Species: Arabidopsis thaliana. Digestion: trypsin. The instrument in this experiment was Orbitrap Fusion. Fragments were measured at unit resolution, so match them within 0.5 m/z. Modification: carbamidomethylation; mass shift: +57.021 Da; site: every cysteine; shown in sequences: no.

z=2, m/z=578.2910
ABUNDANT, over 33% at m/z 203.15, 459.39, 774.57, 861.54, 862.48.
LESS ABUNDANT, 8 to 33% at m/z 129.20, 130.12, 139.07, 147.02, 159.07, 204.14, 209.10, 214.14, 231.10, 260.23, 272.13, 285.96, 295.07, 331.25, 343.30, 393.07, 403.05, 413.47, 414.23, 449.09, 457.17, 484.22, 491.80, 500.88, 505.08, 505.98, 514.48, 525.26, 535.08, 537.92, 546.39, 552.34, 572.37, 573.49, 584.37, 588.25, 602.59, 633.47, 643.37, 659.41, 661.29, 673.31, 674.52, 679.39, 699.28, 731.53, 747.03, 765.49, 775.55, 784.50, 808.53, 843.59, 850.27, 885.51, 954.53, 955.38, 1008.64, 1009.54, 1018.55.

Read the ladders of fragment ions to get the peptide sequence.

The precursor ion at m/z 578.2910 carries charge 2+, so its neutral mass is 1154.567 Da.

y series, read from the C-terminus, starting from water plus a proton (19.018):
y1 147.02: +128.00 = K/Q
y2 260.23: +113.21 = L/I
y3 331.25: +71.02 = A
y4 459.39: +128.14 = K/Q
y5 572.37: +112.98 = L/I
y6 673.31: +100.94 = T
y7 774.57: +101.26 = T
y8 861.54: +86.97 = S
y9 1008.64: +147.10 = tentatively F, or M(+15.99)
MH+ minus the last y ion: 146.93 = tentatively F, or M(+15.99)

b series (read from the N-terminus; start 1.007, a proton):
b2 295.07: +294.06 = a gap that may be F + F, or F + M(+15.99), or M + Y, or M(+15.99) + M(+15.99) (this step gives no order)
b? 584.37: +289.30 = a gap that may be C(+57.02) + E (this step gives no order)
b? 1009.54: +425.17 = an unresolved gap
From the last b ion to the whole peptide (MH+, less water): 128.02 = K/Q

Reading, N- to C-terminus: [146.93 Da][147.10 Da]STTL(K/Q)AL(K/Q) (unresolved stretches are given as masses). Any L could be I.

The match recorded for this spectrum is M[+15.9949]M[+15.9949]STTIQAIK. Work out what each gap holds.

146.93 Da is M[+15.9949], whose residues add up to 147.035.
147.10 Da is M[+15.9949], whose residues add up to 147.035.
The whole peptide comes to 1154.568 Da, against 1154.567 measured.

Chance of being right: 99%
Explained peaks:
y1 147.02
y2 260.23
b2 295.07
y3 331.25
y4 459.39
y5 572.37
y5 iso1 573.49
b5 584.37
y6 673.31
b6-H2O 679.39
y7 774.57
y7 iso1 775.55
y8 861.54
y8 iso1 862.48
y9 1008.64
b9 1009.54